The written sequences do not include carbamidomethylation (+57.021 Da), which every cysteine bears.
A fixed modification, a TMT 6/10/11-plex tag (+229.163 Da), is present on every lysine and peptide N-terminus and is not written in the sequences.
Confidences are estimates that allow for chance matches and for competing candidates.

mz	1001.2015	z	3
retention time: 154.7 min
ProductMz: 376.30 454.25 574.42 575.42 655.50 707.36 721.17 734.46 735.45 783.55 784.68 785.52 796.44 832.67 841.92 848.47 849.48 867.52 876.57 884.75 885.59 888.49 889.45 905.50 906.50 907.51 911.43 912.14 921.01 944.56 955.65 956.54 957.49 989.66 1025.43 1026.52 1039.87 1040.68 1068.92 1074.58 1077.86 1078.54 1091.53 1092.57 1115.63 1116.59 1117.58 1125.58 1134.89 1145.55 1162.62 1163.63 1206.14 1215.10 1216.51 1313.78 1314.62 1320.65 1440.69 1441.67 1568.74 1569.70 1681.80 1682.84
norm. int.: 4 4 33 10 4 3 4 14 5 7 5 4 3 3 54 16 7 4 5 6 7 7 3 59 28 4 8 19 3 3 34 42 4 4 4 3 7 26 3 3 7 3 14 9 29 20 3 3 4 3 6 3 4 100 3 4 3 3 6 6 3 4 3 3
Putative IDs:
1) IQALQTACPDLQLSAASVGNCPTK | firm, 99%
Mass error: +1.6 ppm | Intensity explained: 73% | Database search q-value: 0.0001 | From protein: Pericentriolar material 1 protein (PCM1, Q15154) | Position in protein: 763-786 | Organism: Homo sapiens | Observed mass: 3000.583 Da
Assigned peaks:
y1 376.30
y3 574.42
y4 734.46
y5 848.47
y6 905.50
y8 1091.53
y9 1162.62
y11 1320.65
b4 655.50
b5 783.55
b7 955.65
b8 1115.63
b11 1440.69
b12 1568.74
b13 1681.80
b13++ 841.92
b19++ 1077.86
b21++ 1215.10
b23++ 1313.78
y6-NH3 888.49
y8-NH3 1074.58
b2-NH3 454.25
b6-NH3 867.52
y3 iso1 575.42
y4 iso1 735.45
y5 iso1 849.48
y6-NH3 iso1 889.45
y6 iso1 906.50
y8 iso1 1092.57
b8 iso1 1116.59
y9 iso1 1163.63
b11 iso1 1441.67
b12 iso1 1569.70
b13 iso1 1682.84

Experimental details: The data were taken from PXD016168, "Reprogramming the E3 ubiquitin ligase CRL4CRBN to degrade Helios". Taxon: Homo sapiens. Sample conditions: run type: fraction series; strain: Jurkat; material: cells; health: T-cell acute lymphoblastic leukemia cell line; time: 4 hours; tmt channels: vehicle (DMSO) x3, ALV1 1 µM, ALV2 1 µM; fraction: 6. Proteins were cut into peptides with trypsin. The spectra come from Orbitrap Fusion Lumos, and fragmentation was by CID. Fragment tolerance: 0.5 m/z.